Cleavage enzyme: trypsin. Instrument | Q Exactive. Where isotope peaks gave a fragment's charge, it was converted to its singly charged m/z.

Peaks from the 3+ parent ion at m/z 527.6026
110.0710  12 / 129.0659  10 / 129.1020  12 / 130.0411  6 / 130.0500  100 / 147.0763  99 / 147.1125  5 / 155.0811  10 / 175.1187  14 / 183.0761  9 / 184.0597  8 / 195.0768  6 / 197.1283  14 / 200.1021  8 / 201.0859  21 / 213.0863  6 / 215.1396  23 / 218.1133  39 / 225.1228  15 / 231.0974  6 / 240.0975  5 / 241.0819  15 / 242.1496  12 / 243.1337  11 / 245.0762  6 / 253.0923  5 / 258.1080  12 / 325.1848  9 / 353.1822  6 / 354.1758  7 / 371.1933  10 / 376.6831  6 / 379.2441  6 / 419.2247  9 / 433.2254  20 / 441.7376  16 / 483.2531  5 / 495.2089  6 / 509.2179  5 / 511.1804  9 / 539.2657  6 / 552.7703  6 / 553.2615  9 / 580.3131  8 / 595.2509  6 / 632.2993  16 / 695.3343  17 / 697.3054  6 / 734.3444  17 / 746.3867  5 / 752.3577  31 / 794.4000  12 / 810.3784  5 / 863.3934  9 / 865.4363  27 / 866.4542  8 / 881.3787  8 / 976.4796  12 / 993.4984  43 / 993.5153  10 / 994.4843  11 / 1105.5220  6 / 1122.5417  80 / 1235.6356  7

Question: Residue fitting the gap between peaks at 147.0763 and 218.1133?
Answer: The observed gap, 71.0370, agrees with the residue mass of alanine (A), 71.0371.

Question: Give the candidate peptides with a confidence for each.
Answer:
- KLHDEEIQELQAQ (99%)

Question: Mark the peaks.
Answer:
147.0763  y1
218.1133  y2
379.2441  b3
752.3577  b6
376.6831  b6++
865.4363  b7
433.2254  b7++
993.4984  b8
1122.5417  b9
1235.6356  b10
129.0659  y1-H2O
130.0500  y1-NH3
200.1021  y2-H2O
201.0859  y2-NH3
734.3444  b6-H2O
976.4796  b8-NH3
1105.5220  b9-NH3
552.7703  b9-H2O++
553.2615  b9-NH3++
215.1396  internal-EI-CO
225.1228  internal-EI-H2O
240.0975  internal-QE-H2O
242.1496  internal-IQ
243.1337  internal-EI
245.0762  internal-DE
253.0923  internal-HD
258.1080  internal-QE
353.1822  internal-EIQ-H2O
371.1933  internal-EIQ
511.1804  internal-HDEE
110.0710  immonium H

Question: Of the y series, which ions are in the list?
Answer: y1 and y2.

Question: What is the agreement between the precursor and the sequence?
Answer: The calculated m/z is 527.6020, so the error is +1.1 ppm.